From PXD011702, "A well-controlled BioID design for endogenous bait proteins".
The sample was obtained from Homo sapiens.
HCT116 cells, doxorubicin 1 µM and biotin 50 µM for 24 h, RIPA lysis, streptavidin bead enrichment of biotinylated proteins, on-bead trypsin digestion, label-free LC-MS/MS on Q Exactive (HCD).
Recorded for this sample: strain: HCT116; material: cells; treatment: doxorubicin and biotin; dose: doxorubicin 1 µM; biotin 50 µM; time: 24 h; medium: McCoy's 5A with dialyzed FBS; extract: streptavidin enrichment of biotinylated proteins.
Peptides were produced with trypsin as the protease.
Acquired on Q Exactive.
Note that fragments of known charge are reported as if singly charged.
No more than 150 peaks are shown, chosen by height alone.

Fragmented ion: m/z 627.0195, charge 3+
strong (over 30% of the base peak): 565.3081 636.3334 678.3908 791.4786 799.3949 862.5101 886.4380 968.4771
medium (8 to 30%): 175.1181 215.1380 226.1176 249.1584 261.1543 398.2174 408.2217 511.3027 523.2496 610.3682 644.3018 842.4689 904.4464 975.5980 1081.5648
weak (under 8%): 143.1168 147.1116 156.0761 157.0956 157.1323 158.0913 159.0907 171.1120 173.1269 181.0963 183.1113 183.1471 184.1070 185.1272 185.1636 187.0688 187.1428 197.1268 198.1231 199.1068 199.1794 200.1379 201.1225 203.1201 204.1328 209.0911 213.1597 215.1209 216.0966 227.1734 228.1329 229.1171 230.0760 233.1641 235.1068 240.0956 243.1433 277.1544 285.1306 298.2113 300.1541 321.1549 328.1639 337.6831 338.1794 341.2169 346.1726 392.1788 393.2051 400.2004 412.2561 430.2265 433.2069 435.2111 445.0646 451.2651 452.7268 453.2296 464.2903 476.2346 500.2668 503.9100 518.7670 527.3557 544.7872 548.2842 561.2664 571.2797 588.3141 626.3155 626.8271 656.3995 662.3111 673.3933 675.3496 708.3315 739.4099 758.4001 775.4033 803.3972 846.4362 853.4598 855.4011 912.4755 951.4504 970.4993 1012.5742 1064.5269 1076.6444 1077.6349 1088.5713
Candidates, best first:
1. NKPTFSQTIALLNIYR (0.99)
Formula: C86H139N23O24
Theoretical neutral mass: 1878.0363 Da
Precursor error: +0.2 ppm
Backbone bonds with an ion: 12 of 15
Source protein: Splicing factor U2AF 35 kDa subunit (U2AF1, Q01081)
Residues: 38-53
Neutral mass: 1878.037 Da
Cleavage: one end was not made by the enzyme
Residues whose order the peaks leave open: N1-K2, P3-F5
Ions assigned: int IA-CO = 157.13; y1-NH3 = 158.09; int PT-CO = 171.11; y1 = 175.12; int PT-H2O = 181.10; int IA = 185.13; int TI-CO = 187.14; int TI-H2O = 197.13; int PT = 199.11; int LL-CO = 199.18; int LN-CO = 200.14; int TI = 215.14; int SQ = 216.10; b2-NH3 = 226.12; int LL = 227.17; int LN = 228.13; int FS = 235.11; b2 = 243.14; int IY-CO = 249.16; int IY = 277.15; int IAL = 298.21; y2-NH3 = 321.15; int PTF-H2O = 328.16; y2 = 338.18; int LLN = 341.22; int PTF = 346.17; b7-H2O++ = 393.21; int ALLN = 412.26; int SQTI = 430.23; int PTFS = 433.21; y3 = 451.27; b8++ = 452.73; b9-H2O++ = 500.27; b10++ = 544.79; y4-NH3 = 548.28; int PTFSQ = 561.27; y4 = 565.31; b5-NH3 = 571.28; b5 = 588.31; int PTFSQT = 662.31; b6 = 675.35; y5 = 678.39; a7 = 775.40; y6 = 791.48; b7 = 803.40; y7 = 862.51; b8-H2O = 886.44; b8 = 904.45; y8 = 975.60; y9 = 1076.64; b10 = 1088.57